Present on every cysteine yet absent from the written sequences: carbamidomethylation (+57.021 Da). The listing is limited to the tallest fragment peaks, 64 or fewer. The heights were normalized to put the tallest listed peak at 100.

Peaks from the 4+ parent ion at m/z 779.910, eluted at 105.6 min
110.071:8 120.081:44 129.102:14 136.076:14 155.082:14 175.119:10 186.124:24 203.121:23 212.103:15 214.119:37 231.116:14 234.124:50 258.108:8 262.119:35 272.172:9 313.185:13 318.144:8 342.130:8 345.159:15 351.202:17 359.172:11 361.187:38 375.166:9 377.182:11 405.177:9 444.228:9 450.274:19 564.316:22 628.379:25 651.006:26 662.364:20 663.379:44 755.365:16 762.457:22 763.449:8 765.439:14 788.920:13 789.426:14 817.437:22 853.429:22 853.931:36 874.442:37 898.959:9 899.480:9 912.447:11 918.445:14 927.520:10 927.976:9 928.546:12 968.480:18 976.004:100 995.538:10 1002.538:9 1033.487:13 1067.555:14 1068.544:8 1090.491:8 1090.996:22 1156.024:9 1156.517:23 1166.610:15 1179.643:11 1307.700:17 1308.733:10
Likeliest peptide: not identified
Measured neutral mass: 3115.611 Da

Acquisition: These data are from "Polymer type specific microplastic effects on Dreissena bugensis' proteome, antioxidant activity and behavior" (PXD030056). Sample from Dreissena rostriformis bugensis. Quagga mussels (Dreissena bugensis) were exposed for nine days to microplastic particles of polyamide, polyethylene terephthalate, polystyrene or polylactic acid, or to ground mussel shell as a natural particle control. Behaviour, antioxidant enzyme activity and the digestive gland proteome were compared between exposure groups. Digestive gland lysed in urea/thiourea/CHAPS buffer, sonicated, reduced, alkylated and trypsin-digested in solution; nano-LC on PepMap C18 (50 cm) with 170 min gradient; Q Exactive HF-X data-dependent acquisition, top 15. The protease used was trypsin. Data acquired on Q Exactive HF-X.